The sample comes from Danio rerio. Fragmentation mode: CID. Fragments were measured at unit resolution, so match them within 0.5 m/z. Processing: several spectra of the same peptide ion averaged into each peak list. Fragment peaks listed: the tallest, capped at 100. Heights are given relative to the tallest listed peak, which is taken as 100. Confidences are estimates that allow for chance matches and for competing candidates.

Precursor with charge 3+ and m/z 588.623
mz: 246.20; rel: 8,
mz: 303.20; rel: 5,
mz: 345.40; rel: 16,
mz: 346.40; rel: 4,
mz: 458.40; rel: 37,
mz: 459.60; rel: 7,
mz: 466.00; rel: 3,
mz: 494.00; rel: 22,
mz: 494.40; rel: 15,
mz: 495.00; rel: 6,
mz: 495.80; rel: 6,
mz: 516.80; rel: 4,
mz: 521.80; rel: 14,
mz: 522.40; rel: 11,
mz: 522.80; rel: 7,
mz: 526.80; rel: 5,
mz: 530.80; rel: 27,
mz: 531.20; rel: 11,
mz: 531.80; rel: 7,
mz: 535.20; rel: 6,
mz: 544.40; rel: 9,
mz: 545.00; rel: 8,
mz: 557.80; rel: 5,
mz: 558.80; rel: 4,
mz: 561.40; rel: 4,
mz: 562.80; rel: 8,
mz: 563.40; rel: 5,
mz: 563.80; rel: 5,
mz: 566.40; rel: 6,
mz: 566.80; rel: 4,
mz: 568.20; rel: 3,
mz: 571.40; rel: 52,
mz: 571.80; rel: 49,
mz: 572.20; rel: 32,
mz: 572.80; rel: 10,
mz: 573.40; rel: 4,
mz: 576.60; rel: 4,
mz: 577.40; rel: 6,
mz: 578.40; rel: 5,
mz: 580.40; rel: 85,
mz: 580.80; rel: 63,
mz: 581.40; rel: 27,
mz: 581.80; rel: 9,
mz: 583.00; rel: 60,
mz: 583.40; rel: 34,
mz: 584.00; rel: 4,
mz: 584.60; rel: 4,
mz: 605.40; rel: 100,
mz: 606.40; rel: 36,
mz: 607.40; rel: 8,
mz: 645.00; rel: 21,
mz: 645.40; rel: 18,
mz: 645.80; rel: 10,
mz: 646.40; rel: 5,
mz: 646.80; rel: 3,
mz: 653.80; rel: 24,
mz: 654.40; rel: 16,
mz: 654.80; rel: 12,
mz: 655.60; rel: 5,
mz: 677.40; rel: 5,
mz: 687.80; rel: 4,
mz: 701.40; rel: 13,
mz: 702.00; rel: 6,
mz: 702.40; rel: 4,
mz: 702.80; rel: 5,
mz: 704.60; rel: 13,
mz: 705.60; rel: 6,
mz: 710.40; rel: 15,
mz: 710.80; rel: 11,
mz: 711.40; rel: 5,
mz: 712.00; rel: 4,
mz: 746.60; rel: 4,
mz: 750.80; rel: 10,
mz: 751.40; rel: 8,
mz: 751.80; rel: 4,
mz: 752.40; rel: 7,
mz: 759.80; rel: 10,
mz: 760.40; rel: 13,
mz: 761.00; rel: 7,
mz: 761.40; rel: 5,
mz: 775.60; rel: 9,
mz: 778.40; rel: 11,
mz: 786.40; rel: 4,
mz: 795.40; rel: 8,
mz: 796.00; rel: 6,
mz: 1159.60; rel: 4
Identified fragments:
- y2, 246.20
- y3, 345.40
- y4, 458.40
- y5, 605.40
- y6, 704.60
- y7, 775.60
- y9 2+, 494.00
- y10 2+, 544.40
- b5, 677.40
- b6, 778.40
- b9 2+, 530.80
- b10, 1159.60
- b10 2+, 580.40
- b11 2+, 653.80
- b12 2+, 710.40
- b13 2+, 759.80
- b14 2+, 795.40
- b9-H2O 2+, 521.80
- b10-H2O 2+, 571.40
- b11-H2O 2+, 645.00
- b12-H2O 2+, 701.40
- p-H2O 3+, 583.00
- y5 M+1, 606.40
- y6 M+1, 705.60
Peptide call: DTHC[+57.0215]YTPNAVFIVAR
Est. probability: 99%
Other possibilities: none in contention
PTMs: carbamidomethylation on C4
Elemental formula: C78H118N22O23S
Stretches of unproven order: D1-Y5, P7-N8